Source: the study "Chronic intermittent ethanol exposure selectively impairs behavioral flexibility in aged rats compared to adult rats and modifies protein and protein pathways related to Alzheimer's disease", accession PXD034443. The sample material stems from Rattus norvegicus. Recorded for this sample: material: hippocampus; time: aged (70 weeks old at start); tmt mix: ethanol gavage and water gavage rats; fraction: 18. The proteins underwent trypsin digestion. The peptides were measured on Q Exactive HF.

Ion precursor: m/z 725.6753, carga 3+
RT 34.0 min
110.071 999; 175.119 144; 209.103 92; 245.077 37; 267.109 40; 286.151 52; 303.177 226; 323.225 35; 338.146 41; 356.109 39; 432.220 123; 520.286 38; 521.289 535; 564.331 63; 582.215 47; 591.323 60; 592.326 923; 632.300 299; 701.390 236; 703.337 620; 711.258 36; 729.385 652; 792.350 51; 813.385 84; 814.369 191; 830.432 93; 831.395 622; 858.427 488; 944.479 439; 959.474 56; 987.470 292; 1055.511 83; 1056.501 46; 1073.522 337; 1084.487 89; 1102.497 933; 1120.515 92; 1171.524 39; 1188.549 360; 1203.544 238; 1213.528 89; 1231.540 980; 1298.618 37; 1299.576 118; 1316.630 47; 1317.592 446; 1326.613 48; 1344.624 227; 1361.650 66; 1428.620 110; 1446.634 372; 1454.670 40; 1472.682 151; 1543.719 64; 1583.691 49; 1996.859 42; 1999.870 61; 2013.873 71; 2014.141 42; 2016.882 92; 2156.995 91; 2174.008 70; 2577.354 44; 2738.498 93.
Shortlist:
1. [TMTpro]-TDAHEEDELQAAEEQR - firm
Mods: a TMTpro tag on the N-terminus; Elemental formula: C82[13C]7H140N24[15N]2O37; Monoisotopic mass: 2174.0048 Da; Mass error: -0.3 ppm; Share of listed intensity explained: 92%; Backbone bonds with an ion: 13 of 15; From protein: Coiled-coil domain-containing protein 93 (Ccdc93, Q5BJT7); Residues the ladder does not order: T1-D2, A12-E13
Peak annotations: {"110.071": "H immonium", "175.119": "y1", "209.103": "int AH", "245.077": "int ED", "267.109": "int HE", "286.151": "y2-NH3", "303.177": "y2", "338.146": "int AHE", "432.220": "y3", "521.289": "b2", "564.331": "a3", "592.326": "b3", "632.300": "y5", "701.390": "a4", "703.337": "y6", "729.385": "b4", "792.350": "y13++", "813.385": "y7-H2O", "814.369": "y7-NH3", "830.432": "a5", "831.395": "y7", "858.427": "b5", "944.479": "y8", "959.474": "a6", "987.470": "b6", "1055.511": "y9-H2O", "1056.501": "y9-NH3", "1073.522": "y9", "1084.487": "b7-H2O", "1102.497": "b7", "1171.524": "y10-NH3", "1188.549": "y10", "1203.544": "a8", "1213.528": "b8-H2O", "1231.540": "b8", "1299.576": "y11-H2O", "1316.630": "a9", "1317.592": "y11", "1326.613": "b9-H2O", "1344.624": "b9", "1428.620": "y12-H2O", "1446.634": "y12", "1454.670": "b10-H2O", "1472.682": "b10", "1543.719": "b11", "1583.691": "y13"}